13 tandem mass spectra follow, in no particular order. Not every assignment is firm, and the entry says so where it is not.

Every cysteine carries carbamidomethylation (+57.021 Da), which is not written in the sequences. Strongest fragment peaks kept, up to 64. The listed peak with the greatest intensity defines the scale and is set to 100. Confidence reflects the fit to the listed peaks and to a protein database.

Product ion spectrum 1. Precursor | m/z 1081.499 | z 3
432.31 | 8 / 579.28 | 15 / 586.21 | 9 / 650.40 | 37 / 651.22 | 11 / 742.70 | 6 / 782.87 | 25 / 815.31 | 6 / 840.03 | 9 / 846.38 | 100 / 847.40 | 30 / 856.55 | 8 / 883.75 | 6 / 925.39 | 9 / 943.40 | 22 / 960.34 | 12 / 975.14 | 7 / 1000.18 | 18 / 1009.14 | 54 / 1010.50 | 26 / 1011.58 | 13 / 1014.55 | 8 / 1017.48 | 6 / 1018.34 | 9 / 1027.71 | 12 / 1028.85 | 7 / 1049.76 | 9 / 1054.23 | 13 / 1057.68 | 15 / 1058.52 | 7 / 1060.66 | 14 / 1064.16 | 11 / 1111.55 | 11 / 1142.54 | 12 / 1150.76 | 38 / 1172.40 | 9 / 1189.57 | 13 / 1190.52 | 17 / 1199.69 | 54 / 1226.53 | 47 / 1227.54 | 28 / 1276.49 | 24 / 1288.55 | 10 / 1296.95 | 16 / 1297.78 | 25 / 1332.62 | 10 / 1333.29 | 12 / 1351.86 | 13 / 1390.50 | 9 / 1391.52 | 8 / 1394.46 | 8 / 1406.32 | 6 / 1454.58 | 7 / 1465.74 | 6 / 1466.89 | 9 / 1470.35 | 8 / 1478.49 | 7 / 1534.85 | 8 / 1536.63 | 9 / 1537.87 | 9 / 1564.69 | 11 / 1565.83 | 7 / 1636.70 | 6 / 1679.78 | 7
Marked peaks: y3 at 432.31, y4 at 579.28, y5 at 650.40, y7 at 846.38, y9 at 1017.48, y11 at 1189.57, y12 at 1276.49, y13 at 1390.50, y15 at 1564.69, y15 2+ at 782.87, y21 2+ at 1009.14, y24 2+ at 1150.76, y28 2+ at 1351.86, b8 at 856.55, b9 at 943.40, b11 at 1111.55, b12 at 1226.53, b16 at 1536.63, b18 2+ at 840.03, b22 2+ at 1027.71, b28 2+ at 1296.95, b29 2+ at 1332.62, b30 2+ at 1406.32, b31 2+ at 1470.35, b32 2+ at 1534.85, y11-NH3 at 1172.40, b21-H2O 2+ at 975.14, b9-H2O or y19 2+ at 925.39, y8 or y20 2+ at 960.34, b26-NH3 2+ or b26-H2O 2+ at 1190.52, b28-NH3 2+ or b28-H2O 2+ at 1288.55, y5 iso1 at 651.22, y7 iso1 at 847.40, b12 iso1 at 1227.54, y13 iso1 at 1391.52, y15 iso1 at 1565.83
Assignment: LAKVEGEESPADPAAAAASSNSDGGNPVAM[+15.9949]QER
Est. probability: 99%
Order not fixed by the main ion series: L1-E5, G6-E8, P10-A11, P13-A16, D23-G24, G25-N26, P27-V28

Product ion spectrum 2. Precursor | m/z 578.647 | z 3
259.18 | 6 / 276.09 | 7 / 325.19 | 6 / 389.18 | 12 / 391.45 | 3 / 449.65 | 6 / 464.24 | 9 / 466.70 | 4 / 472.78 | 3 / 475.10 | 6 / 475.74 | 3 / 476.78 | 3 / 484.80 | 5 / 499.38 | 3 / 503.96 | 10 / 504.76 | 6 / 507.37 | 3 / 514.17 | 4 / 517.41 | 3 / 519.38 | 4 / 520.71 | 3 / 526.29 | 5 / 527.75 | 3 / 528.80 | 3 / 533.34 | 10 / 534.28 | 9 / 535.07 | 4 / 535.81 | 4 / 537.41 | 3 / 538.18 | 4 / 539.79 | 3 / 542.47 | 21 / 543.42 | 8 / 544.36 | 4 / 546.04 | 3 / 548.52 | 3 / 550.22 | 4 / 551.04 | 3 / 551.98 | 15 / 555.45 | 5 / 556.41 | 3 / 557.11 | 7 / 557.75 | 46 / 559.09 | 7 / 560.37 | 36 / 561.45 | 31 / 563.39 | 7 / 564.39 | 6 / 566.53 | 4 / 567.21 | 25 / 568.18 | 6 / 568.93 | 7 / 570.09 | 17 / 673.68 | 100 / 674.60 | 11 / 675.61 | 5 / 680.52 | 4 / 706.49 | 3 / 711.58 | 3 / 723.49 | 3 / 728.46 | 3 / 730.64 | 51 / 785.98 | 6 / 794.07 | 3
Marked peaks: y8 2+ at 503.96, y9 2+ at 560.37, y11 2+ at 673.68, b2 at 276.09, b3 at 389.18, b6 at 728.46
Assignment: M[+15.9949]QLPELPKDISYKR
Est. probability: 95%
Order not fixed by the main ion series: M1-Q2, P4-E5, P7-R14

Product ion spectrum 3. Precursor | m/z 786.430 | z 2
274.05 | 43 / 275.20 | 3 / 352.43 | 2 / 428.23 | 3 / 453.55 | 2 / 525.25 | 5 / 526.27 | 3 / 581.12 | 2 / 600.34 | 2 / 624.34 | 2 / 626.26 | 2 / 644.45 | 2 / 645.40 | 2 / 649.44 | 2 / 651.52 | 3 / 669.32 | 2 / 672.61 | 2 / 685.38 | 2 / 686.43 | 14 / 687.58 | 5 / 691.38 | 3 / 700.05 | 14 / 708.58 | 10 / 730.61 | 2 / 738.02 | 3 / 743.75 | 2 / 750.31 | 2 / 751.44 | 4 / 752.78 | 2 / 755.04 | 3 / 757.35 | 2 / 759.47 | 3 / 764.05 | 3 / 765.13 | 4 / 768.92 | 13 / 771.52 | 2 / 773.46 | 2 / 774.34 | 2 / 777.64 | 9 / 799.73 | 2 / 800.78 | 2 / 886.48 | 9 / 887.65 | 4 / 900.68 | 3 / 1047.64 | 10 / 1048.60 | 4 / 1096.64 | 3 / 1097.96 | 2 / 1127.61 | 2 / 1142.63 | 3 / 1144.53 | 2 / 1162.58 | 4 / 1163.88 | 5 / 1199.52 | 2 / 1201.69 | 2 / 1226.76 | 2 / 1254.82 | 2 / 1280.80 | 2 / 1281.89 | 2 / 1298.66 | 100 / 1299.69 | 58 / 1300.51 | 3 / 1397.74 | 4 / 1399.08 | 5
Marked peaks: y2 at 274.05, y6 at 686.43, y9 at 1047.64, y10 at 1162.58, y12 2+ at 708.58, b5 at 525.25, b7 at 773.46, b8 at 886.48, b10 at 1096.64, b12 at 1298.66, y6-NH3 at 669.32, y10-H2O at 1144.53, b12-H2O at 1280.80, a6 at 644.45, p-H2O 2+ at 777.64, y6 iso1 at 687.58, b8 iso1 at 887.65, y9 iso1 at 1048.60, b12 iso1 at 1299.69
Assignment: GVPRDFTLPISDVR
Est. probability: 99%
Order not fixed by the main ion series: G1-V2, P3-R4, F6-T7, P9-I10, S11-D12, V13-R14

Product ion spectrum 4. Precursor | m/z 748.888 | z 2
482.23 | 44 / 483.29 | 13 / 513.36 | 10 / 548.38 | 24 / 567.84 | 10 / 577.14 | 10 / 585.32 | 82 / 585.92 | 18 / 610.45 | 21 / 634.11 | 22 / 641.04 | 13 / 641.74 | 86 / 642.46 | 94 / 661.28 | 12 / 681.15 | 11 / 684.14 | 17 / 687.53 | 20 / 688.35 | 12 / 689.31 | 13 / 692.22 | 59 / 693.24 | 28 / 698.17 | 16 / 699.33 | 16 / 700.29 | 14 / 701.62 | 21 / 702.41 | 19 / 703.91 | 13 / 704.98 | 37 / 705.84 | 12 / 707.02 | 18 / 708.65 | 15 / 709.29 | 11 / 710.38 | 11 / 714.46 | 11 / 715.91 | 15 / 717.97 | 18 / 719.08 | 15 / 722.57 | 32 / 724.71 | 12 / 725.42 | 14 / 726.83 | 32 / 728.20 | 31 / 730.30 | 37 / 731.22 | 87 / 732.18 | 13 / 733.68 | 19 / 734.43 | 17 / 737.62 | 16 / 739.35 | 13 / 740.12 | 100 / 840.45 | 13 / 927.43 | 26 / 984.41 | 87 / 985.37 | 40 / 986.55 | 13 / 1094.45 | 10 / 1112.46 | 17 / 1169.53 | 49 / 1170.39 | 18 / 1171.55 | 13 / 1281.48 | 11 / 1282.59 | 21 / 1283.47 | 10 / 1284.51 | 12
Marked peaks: y4 at 482.23, y5 at 610.45, y6 at 739.35, y7 at 840.45, y8 at 927.43, y9 at 984.41, y10 at 1112.46, y11 at 1169.53, y11 2+ at 585.32, y12 at 1282.59, y12 2+ at 641.74, y13 2+ at 692.22, b5 at 513.36, p-H2O 2+ at 740.12, y4 iso1 at 483.29, y9 iso1 at 985.37, y11 iso1 at 1170.39, y12 iso1 at 1283.47
Assignment: ITIGQGSTEKGYSR
Est. probability: 99%
Order not fixed by the main ion series: G11-R14

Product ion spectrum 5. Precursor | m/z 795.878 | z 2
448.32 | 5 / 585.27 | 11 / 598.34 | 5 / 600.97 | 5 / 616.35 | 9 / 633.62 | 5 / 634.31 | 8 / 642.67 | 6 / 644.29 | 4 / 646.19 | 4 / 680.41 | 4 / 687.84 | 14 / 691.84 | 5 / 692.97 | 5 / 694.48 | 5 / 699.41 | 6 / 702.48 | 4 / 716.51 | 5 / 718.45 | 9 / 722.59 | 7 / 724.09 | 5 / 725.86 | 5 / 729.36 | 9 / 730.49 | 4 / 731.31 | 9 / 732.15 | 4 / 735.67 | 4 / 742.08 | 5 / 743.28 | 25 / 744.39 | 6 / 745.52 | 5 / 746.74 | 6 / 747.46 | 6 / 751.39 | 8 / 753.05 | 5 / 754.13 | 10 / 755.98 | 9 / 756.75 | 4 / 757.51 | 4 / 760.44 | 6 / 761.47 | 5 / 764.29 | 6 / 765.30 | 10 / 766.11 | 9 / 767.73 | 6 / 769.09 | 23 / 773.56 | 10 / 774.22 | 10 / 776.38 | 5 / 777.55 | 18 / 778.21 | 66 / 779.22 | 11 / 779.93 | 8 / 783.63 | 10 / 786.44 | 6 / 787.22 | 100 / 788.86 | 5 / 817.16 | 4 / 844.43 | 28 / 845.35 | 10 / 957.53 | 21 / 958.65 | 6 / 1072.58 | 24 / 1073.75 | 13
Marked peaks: y3 at 448.32, y4 at 585.27, y6 at 743.28, y7 at 844.43, y8 at 957.53, y9 at 1072.58, y12 2+ at 687.84, y13 2+ at 731.31, b6 at 634.31, b7 at 747.46, b6-H2O at 616.35, b7-H2O at 729.36, p-H2O 2+ at 787.22, y6 iso1 at 744.39, y7 iso1 at 845.35, y8 iso1 at 958.65, y9 iso1 at 1073.75
Assignment: ESSSKDITGTHWSR
Est. probability: 99%
Order not fixed by the main ion series: S3-K5, G9-T10, W12-R14

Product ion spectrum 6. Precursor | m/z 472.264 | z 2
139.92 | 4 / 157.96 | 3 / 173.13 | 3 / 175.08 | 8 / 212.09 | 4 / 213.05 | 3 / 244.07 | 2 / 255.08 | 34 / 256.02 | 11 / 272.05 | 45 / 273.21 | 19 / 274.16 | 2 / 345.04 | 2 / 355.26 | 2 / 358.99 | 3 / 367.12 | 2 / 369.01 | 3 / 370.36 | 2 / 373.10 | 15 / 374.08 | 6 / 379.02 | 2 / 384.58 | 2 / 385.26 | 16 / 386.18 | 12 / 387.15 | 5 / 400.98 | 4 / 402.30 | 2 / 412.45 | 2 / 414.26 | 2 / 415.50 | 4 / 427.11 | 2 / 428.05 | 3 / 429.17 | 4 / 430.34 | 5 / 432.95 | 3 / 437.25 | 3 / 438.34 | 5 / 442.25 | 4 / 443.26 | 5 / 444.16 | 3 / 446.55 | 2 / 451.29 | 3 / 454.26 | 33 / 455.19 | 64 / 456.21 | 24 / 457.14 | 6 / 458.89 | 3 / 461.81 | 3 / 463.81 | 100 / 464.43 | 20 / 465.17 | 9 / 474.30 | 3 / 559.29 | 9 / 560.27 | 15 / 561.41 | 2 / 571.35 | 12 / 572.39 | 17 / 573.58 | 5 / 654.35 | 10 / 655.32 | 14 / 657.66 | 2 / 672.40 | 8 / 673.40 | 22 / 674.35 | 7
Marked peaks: y1 at 175.08, y2 at 272.05, y3 at 373.10, y4 at 474.30, b2 at 173.13, b6 at 571.35, b7 at 672.40, y2-NH3 at 255.08, b7-H2O at 654.35
Assignment: TAPLSTTPR
Est. probability: 95%
Order not fixed by the main ion series: T1-A2, P3-S5

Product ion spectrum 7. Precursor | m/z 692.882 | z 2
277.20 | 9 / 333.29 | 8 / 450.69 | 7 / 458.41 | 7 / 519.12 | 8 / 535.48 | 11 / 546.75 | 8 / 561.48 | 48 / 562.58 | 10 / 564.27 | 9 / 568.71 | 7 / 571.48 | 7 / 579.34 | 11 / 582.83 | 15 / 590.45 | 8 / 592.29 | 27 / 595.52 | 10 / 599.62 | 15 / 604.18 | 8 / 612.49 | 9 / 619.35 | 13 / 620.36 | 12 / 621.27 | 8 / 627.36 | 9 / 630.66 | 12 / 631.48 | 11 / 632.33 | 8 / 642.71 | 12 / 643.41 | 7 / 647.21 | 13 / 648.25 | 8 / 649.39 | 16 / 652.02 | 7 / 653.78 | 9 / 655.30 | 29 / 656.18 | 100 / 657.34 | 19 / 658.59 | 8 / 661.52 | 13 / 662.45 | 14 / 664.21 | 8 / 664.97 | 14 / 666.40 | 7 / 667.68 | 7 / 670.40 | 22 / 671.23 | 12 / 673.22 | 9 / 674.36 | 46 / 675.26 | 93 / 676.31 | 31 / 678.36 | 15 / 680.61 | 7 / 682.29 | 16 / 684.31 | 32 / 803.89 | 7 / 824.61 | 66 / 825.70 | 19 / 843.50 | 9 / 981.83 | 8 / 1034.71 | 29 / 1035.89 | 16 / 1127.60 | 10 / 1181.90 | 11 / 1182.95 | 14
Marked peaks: none
Assignment: no reliable match

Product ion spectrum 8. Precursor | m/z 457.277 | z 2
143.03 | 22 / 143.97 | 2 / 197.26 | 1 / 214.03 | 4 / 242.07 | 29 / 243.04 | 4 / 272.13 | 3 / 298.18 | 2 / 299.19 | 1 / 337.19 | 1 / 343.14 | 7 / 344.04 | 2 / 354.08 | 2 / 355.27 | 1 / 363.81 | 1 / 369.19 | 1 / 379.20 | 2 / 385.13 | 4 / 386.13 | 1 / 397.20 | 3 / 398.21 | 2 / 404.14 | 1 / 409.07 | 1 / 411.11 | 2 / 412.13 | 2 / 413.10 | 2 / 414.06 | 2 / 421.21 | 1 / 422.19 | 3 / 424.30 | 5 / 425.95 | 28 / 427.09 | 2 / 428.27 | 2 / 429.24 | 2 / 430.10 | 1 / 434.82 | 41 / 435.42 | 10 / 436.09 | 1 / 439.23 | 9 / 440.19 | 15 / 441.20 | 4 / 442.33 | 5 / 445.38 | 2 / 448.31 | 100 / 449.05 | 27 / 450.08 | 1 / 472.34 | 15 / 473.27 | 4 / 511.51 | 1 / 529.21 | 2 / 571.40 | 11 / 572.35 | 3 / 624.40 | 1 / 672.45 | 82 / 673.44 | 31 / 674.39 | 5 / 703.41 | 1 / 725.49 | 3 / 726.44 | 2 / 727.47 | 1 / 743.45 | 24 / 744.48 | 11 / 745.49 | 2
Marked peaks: none
Assignment: unknown

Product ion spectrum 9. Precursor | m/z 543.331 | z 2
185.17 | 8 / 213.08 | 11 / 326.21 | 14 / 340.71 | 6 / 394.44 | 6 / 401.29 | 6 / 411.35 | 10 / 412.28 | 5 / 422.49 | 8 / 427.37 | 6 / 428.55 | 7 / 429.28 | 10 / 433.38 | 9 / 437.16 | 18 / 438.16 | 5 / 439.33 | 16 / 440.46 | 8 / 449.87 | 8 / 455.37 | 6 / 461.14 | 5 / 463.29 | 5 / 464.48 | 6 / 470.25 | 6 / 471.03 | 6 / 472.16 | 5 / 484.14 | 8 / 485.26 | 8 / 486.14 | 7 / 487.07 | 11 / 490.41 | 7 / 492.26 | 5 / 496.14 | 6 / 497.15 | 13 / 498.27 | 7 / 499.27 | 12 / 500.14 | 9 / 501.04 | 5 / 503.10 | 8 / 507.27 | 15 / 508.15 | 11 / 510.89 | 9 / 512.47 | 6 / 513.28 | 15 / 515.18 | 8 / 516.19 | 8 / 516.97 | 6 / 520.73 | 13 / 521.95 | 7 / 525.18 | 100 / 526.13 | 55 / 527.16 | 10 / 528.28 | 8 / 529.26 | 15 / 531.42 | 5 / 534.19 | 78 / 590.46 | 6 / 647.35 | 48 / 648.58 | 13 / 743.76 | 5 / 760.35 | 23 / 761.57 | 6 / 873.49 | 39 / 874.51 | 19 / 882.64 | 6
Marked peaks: y7 at 647.35, y8 at 760.35, y9 at 873.49, y9 2+ at 437.16, y10 2+ at 487.07, b2 at 213.08, b3 at 326.21, b4 at 439.33, b9 at 882.64, a2 at 185.17, a4 at 411.35, p-H2O 2+ at 534.19, y9 iso1 at 874.51
Assignment: LVLLGESAVGK
Est. probability: 95%
Order not fixed by the main ion series: G5-V9, G10-K11

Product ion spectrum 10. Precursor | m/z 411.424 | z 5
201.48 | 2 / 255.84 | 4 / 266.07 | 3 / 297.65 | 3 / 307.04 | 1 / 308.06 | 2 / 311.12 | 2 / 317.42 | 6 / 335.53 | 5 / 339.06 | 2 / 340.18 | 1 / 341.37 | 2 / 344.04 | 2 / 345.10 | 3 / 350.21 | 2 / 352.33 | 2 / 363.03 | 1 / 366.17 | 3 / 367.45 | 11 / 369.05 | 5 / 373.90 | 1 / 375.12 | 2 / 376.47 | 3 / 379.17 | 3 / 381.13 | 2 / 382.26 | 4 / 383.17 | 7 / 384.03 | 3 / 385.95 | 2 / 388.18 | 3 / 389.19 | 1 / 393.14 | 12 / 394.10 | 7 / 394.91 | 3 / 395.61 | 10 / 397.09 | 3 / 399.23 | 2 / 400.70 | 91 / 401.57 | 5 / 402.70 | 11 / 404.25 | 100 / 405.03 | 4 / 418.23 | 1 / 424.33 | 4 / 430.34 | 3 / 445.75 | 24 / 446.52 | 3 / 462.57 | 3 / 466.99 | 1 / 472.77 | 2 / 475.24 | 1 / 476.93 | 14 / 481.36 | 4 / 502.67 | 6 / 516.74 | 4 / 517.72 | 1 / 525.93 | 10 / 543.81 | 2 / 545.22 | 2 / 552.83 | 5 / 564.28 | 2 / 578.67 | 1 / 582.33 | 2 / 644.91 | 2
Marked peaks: y6 2+ at 395.61, y7 2+ at 445.75, b10 2+ at 525.93, a4 at 393.14
Assignment: LGIHKTDPSTLTEEEVRK
Est. probability: 90%
Order not fixed by the main ion series: L1-T10, E13-K18

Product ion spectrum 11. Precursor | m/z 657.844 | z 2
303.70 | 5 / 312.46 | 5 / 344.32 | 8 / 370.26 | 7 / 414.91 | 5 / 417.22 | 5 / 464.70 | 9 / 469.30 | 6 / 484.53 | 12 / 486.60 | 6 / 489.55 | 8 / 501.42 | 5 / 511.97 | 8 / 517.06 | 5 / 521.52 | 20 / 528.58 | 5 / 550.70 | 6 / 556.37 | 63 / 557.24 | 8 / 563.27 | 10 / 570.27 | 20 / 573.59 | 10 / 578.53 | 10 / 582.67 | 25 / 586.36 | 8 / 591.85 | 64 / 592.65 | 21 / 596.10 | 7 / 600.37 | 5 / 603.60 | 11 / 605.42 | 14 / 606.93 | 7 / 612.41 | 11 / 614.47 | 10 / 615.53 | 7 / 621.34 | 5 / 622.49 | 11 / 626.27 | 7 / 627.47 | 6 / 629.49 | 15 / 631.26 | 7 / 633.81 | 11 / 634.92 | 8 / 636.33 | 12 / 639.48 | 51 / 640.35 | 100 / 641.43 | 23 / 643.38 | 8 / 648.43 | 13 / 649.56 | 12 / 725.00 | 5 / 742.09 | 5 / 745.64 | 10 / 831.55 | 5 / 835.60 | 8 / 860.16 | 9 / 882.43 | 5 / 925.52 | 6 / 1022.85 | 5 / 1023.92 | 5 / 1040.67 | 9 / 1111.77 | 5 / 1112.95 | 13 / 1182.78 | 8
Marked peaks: none
Assignment: none found

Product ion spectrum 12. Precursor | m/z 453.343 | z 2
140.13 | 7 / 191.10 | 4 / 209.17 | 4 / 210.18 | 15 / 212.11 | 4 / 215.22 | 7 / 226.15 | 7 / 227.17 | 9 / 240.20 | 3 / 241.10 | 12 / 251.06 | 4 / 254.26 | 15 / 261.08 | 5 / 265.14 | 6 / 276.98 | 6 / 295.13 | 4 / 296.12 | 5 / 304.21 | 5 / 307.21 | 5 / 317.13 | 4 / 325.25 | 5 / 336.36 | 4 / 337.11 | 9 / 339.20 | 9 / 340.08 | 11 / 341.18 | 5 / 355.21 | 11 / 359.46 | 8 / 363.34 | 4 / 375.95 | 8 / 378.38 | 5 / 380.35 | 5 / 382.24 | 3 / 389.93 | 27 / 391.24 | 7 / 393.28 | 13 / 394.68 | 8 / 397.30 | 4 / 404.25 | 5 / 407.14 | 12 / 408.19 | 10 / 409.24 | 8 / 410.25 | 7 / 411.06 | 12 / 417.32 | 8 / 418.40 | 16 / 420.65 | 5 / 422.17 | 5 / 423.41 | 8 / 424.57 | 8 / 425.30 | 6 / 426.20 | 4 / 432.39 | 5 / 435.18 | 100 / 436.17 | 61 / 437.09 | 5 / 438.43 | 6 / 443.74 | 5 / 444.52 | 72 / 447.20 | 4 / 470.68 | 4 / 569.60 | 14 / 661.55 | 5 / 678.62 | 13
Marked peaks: none
Assignment: unassigned

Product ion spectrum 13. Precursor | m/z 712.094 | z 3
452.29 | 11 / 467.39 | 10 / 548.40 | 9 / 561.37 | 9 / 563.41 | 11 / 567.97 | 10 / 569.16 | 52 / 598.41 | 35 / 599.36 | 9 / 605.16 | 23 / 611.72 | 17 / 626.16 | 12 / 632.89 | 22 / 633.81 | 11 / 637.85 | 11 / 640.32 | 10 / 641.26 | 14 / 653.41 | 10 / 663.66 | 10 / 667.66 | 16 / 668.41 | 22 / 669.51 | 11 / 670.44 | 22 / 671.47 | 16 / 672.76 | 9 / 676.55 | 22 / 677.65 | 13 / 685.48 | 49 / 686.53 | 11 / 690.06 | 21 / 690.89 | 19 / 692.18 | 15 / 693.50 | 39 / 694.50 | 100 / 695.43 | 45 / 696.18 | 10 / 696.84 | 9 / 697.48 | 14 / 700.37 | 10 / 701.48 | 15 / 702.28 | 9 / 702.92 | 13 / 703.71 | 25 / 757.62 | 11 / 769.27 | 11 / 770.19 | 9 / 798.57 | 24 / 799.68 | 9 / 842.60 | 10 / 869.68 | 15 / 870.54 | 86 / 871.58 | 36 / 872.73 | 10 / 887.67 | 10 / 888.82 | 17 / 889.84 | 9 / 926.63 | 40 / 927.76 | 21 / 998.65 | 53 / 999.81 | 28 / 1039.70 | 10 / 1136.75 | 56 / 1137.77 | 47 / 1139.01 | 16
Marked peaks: y5 at 598.41, y6 at 685.48, y7 at 798.57, y8 at 869.68, y9 at 926.63, y10 at 1039.70, y11 at 1136.75, y11 2+ at 569.16, b6 at 670.44, b8 at 870.54, b9 at 998.65, b10 2+ at 548.40, b11 2+ at 605.16, b15 2+ at 769.27, y6-NH3 at 668.41, b6-NH3 at 653.41, a8 at 842.60, y5 iso1 at 599.36, y6-NH3 iso1 at 669.51, y6 iso1 at 686.53, y7 iso1 at 799.68, b8 iso1 at 871.58, y9 iso1 at 927.76, b9 iso1 at 999.81, y11 iso1 at 1137.77
Assignment: RTPTTLSIKPLGAISPVLNR
Est. probability: 98%
Order not fixed by the main ion series: R1-L6, S7-I8, P16-R20

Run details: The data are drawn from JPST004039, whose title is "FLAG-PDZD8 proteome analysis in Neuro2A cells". Material from Mus musculus was analysed. The proteins underwent trypsin digestion. Acquired on LTQ Orbitrap. Fragment masses are of low resolution, good to about 0.5 m/z.